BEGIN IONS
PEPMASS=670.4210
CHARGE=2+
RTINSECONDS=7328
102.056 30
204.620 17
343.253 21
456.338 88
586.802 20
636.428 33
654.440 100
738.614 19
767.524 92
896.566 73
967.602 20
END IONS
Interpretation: [TMT6plex]-ILPTLEAVAAL
Est. probability: 0.99
Alternative assignments: none close
Molecular formula: C60[13C]4H111N12[15N]O17
Precursor error: -3.8 ppm
Intensity explained: 89%
Bonds covered: 6 of 10
Protein: Interleukin enhancer-binding factor 2 homolog (ilf2, Q6NZ06)
Residues: 128-138
Organism: Danio rerio
Specificity: one end was not made by the enzyme
Order taken from the database: P3-T4, V8-L11
Ions assigned: 343.253: b1+; 456.338: b2+; 654.440: b4+; 767.524: b5+; 896.566: b6+; 967.602: b7+; 636.428: b4-H2O+; 102.056: imm(E)

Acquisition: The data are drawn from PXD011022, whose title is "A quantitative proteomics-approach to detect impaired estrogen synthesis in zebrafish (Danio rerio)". Sample: Danio rerio. The sample: material: liver; time: 21 days exposure. The peptides result from digestion with trypsin. MS used: Q Exactive.